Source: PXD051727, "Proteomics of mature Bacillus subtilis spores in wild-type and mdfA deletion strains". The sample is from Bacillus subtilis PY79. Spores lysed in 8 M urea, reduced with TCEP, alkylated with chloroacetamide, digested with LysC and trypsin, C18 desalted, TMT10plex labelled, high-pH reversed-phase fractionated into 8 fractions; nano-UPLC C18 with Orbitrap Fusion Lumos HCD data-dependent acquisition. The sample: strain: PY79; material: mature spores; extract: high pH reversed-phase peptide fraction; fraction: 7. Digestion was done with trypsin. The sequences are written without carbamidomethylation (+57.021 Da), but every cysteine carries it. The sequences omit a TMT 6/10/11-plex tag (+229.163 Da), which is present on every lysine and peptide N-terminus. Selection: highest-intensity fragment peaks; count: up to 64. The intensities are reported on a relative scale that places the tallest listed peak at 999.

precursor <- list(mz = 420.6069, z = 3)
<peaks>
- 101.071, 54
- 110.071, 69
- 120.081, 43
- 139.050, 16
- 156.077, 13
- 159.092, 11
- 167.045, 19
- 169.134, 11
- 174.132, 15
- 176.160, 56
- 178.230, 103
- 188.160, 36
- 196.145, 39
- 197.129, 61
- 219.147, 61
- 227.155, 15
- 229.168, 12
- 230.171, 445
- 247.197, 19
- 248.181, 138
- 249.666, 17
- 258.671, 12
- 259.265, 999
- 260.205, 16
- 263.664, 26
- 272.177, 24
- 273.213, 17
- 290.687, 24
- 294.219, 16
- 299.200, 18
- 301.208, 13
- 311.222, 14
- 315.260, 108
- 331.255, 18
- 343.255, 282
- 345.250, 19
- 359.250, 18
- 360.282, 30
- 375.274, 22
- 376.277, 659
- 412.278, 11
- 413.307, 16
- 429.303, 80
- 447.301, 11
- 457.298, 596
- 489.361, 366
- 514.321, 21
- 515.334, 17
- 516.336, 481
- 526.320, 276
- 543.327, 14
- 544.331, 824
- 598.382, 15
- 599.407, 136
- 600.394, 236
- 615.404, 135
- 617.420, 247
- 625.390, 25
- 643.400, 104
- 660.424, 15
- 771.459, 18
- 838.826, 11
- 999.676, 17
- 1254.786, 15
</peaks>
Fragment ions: 544.331 is b3, 376.277 is y1, 457.298 is b2, 516.336 is a3, 230.171 is cleaved tag, 489.361 is y2, 343.255 is b1, 526.320 is b3-H2O, 617.420 is y3, 600.394 is y3-NH3, 599.407 is y3-H2O, 615.404 is a4, 315.260 is a1, 643.400 is b4, 429.303 is a2, 101.071 is immonium Q, 625.390 is b4-H2O, 359.250 is y1-NH3, 771.459 is b5
Potential peptides:
  LNSVQLK (prob. 99%)
Chemical formula: C51[13C]8H104N12[15N]2O15 | Calculated monoisotopic mass: 1258.8015 Da | Cleavages seen: 6 of 6 | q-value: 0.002 | Source protein: Elongation factor 4 (lepA, P37949) | Taxon: Bacillus subtilis | Observed mass: 1258.799 Da